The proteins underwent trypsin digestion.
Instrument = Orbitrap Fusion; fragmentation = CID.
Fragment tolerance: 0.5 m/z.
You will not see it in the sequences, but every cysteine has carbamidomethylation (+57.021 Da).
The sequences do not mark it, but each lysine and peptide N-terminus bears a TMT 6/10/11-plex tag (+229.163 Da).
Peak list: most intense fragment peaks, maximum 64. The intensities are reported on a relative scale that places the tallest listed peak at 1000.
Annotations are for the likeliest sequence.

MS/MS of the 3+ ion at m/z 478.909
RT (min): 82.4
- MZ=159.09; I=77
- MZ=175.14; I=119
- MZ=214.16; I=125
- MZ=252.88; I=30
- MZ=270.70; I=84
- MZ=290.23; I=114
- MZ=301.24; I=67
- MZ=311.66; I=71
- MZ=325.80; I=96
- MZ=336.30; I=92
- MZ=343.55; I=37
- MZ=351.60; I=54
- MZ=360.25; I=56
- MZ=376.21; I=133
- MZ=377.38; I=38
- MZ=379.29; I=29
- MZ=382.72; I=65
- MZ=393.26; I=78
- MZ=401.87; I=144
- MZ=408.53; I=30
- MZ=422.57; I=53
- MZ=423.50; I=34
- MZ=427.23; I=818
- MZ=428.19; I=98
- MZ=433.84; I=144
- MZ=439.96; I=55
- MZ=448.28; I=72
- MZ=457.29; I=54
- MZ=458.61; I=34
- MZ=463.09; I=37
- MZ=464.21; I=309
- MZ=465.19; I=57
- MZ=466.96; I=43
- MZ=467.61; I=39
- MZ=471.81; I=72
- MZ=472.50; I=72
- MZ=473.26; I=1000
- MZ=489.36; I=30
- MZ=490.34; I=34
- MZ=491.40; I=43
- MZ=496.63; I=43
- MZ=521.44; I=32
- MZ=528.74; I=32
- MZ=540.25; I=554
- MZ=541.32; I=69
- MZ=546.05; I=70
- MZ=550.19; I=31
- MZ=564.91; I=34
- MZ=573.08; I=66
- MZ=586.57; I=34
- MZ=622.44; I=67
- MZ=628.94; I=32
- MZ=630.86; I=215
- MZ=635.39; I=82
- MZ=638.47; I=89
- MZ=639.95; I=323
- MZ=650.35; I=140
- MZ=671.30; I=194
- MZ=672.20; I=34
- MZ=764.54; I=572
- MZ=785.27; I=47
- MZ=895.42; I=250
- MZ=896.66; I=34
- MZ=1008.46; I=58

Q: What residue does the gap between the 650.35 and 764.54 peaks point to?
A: With a residue mass of 114.04, asparagine (N) matches the gap of 114.19.

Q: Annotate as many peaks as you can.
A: 175.14 (y1 +R); 290.23 (y2 +D); 427.23 (y3 +H); 214.16 (y3(2+)); 540.25 (y4 +L); 270.70 (y4(2+)); 671.30 (y5 +M); 336.30 (y5(2+)); 785.27 (y6 +N); 393.26 (y6(2+)); 301.24 (b1 +A); 464.21 (b2 +Y); 650.35 (b3 +W); 325.80 (b3(2+)); 764.54 (b4 +N); 382.72 (b4(2+)); 895.42 (b5 +M); 448.28 (b5(2+)); 1008.46 (b6 +L); 630.86 (b8(2+) +HD); 473.26 (parent-H2O(3+)); 159.09 (Imm-W); 428.19 (y3 isotope); 465.19 (b2 isotope); 541.32 (y4 isotope); 672.20 (y5 isotope)

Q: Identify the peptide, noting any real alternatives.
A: AYWNMLHDR
Match confidence: 0.99

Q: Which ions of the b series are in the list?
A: b1, b2, b3, b4, b5, b6 and b8.

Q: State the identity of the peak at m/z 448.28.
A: The signal at m/z 448.28 is annotated b5(2+): the first 5 residues (AYWNM), charge 2+.

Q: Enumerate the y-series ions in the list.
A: y1, y2, y3, y4, y5 and y6.